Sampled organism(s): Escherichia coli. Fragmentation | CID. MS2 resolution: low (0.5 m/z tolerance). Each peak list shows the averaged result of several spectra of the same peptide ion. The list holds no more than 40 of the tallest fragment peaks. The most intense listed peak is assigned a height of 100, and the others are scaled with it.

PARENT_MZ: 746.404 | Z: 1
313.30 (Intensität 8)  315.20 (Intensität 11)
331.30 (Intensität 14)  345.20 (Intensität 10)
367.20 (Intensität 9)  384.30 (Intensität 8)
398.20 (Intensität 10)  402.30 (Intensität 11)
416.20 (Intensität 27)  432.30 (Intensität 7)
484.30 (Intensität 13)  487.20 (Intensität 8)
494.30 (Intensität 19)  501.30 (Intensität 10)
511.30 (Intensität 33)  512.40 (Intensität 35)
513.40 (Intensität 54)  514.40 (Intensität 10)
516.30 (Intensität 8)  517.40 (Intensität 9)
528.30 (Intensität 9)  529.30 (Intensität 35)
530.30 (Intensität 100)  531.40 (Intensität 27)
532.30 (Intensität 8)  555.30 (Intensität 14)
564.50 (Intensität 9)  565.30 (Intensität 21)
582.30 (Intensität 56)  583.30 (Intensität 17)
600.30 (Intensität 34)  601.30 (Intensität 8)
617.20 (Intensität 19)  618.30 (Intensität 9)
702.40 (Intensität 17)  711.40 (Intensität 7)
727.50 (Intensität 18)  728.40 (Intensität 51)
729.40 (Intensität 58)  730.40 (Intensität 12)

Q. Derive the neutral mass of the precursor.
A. Computed: 745.397 Da. Method: (m/z − 1.00728) × 1.

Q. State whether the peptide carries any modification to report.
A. No modification to report.

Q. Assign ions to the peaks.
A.
| m/z | ion |
|---|---|
| 313.30 | y3-H2O |
| 331.30 | y3 |
| 345.20 | b3 |
| 398.20 | b4-H2O |
| 402.30 | y4 |
| 416.20 | b4 |
| 501.30 | a5 |
| 511.30 | b5-H2O |
| 513.40 | y5-NH3 |
| 514.40 | y5-NH3 isotope |
| 529.30 | b5 |
| 530.30 | y5 |
| 531.40 | y5 isotope |
| 582.30 | b6-H2O |
| 583.30 | b6-H2O isotope |
| 600.30 | b6 |
| 601.30 | b6 isotope |
| 728.40 | p-H2O |
| 729.40 | p-NH3 |

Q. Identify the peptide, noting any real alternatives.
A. TDQALAK
Match probability: 99%

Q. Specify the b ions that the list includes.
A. b3, b4, b5 and b6.

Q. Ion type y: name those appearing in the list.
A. y3, y4 and y5.

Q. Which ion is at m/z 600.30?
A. For m/z 600.30, the assignment is b6: the first 6 residues (TDQALA), charge 1+.

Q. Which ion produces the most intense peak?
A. The ion observed at m/z 530.30 is y5. It represents the last 5 residues (QALAK), charge 1+.